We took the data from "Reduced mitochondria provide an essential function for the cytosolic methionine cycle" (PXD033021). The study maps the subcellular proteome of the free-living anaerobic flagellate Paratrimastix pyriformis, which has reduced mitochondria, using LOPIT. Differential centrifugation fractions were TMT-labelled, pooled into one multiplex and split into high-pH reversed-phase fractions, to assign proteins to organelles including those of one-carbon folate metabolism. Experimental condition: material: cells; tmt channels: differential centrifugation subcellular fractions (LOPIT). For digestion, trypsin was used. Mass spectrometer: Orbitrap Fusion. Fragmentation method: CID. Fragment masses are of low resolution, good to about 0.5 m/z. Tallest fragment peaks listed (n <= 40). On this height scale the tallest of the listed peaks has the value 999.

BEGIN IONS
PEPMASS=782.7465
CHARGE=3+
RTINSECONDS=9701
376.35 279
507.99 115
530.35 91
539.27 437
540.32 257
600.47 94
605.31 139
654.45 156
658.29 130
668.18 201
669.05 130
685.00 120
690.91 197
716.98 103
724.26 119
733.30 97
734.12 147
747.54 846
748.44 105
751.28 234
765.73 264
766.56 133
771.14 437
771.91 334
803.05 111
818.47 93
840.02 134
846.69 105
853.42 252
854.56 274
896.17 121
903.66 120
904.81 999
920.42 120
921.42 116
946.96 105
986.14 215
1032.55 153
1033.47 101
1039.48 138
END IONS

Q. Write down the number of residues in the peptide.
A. 16 amino acid residues.

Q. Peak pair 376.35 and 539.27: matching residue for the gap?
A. Between the peaks lies a gap of 162.92, matching tyrosine (Y), for which the residue mass is 163.06.

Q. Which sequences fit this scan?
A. [TMT6plex]-LEGAFATIM[Oxidation]QWANEYK[TMT6plex]
Est. probability: 0.99

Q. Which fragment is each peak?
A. 376.35 y1; 507.99 b8-H2O^2; 539.27 y2; 654.45 b10^2; 658.29 y8^2; 747.54 b11^2; 818.47 b6; 840.02 b13^2; 853.42 y5; 904.81 b14^2; 986.14 b15^2; 1032.55 b8; 1033.47 b8+i; 1039.48 y6

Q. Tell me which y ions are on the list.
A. y1, y2, y5, y6 and y8.